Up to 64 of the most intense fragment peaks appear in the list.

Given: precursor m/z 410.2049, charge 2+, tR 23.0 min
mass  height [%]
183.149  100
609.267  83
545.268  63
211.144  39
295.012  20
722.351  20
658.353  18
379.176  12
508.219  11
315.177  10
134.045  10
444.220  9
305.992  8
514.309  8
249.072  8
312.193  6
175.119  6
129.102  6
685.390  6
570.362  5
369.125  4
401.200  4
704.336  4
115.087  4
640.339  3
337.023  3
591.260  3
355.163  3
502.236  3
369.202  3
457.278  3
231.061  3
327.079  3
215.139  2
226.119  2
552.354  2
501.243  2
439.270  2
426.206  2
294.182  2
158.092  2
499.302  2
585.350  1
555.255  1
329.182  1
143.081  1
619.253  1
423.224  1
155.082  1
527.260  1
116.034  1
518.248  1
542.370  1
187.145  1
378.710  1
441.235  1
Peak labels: y1 = 175.119, y3 = 379.176, y4 = 508.219, y5 = 609.267, y6 = 722.351, b2 = 211.144, b3 = 312.193, b4 = 441.235, y1-NH3 = 158.092, y3-CH4SO = 315.177, y4-CH4SO = 444.220, y5-CH4SO = 545.268, y5-H2O = 591.260, y6-CH4SO = 658.353, y6-H2O = 704.336, b3-H2O = 294.182, b4-H2O = 423.224, a2 = 183.149, precursor-H2O++ = 401.200, LT-CO internal = 187.145, LT internal = 215.139
Ranked matches:
- PLTEGM(+15.99)R (confident)
Chemical formula: C33H58N10O12S
Share of listed intensity explained: 76%
Bond coverage: 5 of 6

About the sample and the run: Sample: Homo sapiens. Enzymatic digestion was performed using trypsin. Fragmented using HCD.